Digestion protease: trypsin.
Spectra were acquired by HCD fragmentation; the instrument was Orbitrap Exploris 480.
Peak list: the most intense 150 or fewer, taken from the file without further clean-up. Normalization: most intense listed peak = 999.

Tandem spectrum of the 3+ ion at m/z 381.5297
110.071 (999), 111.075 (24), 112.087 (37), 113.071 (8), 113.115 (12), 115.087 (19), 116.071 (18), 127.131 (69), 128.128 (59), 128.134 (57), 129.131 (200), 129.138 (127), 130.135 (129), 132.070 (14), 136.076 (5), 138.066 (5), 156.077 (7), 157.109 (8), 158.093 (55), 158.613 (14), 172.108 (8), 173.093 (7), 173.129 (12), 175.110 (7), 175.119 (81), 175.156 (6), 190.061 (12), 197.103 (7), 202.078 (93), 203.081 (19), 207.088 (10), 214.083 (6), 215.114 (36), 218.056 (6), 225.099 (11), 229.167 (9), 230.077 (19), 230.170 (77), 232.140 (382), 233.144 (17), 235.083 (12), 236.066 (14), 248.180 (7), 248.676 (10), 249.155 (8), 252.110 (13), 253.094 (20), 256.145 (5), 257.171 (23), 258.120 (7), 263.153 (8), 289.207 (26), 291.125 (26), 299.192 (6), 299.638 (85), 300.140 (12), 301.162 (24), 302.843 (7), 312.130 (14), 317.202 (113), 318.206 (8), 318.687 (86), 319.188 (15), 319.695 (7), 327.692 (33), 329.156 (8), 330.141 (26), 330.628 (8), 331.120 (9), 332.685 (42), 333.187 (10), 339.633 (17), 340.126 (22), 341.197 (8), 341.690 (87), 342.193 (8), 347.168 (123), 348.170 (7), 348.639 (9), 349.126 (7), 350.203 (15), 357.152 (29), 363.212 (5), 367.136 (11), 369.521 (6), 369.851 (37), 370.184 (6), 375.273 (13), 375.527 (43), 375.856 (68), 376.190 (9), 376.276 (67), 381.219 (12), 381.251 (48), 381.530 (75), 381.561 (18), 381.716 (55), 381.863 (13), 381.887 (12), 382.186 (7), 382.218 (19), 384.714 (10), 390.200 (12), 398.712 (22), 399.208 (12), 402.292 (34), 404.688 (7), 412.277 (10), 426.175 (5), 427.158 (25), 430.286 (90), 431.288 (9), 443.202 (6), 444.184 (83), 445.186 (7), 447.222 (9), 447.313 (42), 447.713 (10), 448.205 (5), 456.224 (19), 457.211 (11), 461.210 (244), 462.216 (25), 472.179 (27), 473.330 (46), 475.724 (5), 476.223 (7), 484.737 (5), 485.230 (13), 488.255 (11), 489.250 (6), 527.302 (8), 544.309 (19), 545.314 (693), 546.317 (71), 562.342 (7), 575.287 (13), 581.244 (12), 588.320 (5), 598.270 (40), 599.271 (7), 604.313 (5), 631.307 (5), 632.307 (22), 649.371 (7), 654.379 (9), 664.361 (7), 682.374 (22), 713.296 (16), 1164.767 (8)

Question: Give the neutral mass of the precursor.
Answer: In daltons, 1141.567, from (m/z − 1.00728) × 3.

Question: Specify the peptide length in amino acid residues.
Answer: 8 residues long.

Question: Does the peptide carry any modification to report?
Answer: Yes. To be listed: a TMT 6/10/11-plex tag on the N-terminus.

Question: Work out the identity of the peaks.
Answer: 110.071: immonium H; 545.314: b3; 232.140: y2; 461.210: y4; 129.131: reporter ion; 130.135: reporter ion; 129.138: reporter ion; 347.168: y3; 317.202: b1; 430.286: b2; 341.690: b4^2; 299.638: y5^2; 444.184: y4-17; 175.119: y1; 230.170: tag ion; 381.530: precursor^3; 546.317: b3 13C; 127.131: reporter ion; 375.856: precursor-17^3; 128.128: reporter ion; 128.134: reporter ion; 158.093: y1-17; 375.527: precursor-18^3; 332.685: b4-18^2; 598.270: y5; 112.087: immonium R-17; 215.114: y2-17; 402.292: a2; 357.152: y6^2; 330.141: y3-17; 291.125: y5-17^2; 289.207: a1; 462.216: y4 13C; 111.075: immonium H 13C; 682.374: b4; 398.712: b5^2; 253.094: internal DH; 456.224: b6^2; 230.077: internal ND; 233.144: y2 13C; 713.296: y6; 381.863: precursor^3 13C; 252.110: internal HN; 390.200: b5-17^2; 300.140: y5^2 13C; 581.244: y5-17; 225.099: internal DH-28; 367.136: internal DHN; 333.187: b4-18^2 13C; 412.277: b2-18; 447.713: b6-17^2; 431.288: b2 13C; 654.379: a4; 376.190: precursor-17^3 13C; 348.639: y6-17^2; 447.222: b6-18^2; 157.109: y1-18; 527.302: b3-18; 318.206: b1 13C; 342.193: b4^2 13C; 329.156: y3-18; 445.186: y4-17 13C; 476.223: b7-17^2; 348.170: y3 13C; 404.688: y7-18^2; 664.361: b4-18; 599.271: y5 13C; 443.202: y4-18; 484.737: b7^2

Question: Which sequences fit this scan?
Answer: (tmt)-SLDHNDGR (99%)

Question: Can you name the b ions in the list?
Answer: b1, b2, b3, b4, b5, b6 and b7.

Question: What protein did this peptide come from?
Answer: Uncharacterized protein (EU348_07950, A0A411DL69, Chryseobacterium indologenes), residues 71 to 78.